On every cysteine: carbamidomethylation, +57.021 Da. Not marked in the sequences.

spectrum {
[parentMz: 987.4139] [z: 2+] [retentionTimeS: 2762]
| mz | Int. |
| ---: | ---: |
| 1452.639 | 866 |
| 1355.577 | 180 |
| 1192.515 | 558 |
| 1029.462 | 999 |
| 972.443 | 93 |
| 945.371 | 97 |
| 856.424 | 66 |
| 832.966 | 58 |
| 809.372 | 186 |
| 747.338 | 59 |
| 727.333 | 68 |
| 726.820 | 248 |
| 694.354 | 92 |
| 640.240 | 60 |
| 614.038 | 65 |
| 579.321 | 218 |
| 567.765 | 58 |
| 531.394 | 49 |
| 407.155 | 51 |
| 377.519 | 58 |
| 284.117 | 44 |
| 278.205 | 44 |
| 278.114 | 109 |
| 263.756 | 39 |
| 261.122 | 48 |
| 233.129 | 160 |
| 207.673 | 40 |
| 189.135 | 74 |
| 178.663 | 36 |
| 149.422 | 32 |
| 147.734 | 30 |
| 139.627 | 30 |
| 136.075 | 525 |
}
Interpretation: GGYEDPYYGYDDGYAVR[Methyl] - very high
Calculated mass: 1972.8115 Da
Precursor mass error: +0.9 ppm
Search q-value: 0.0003
Order not shown by the fragments: G1-Y3, G13-V16
Peak labels:
136.075  imm(Y)
189.135  y1
233.129  internal PY-CO
261.122  internal PY
278.114  b3
407.155  b4
579.321  y5
694.354  y6
726.820  y12 2+
809.372  y7
945.371  b8
972.443  y8
1029.462  y9
1192.515  y10
1355.577  y11
1452.639  y12

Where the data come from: Taxonomy: Homo sapiens. Digestion was done with trypsin. Fragmentation = HCD.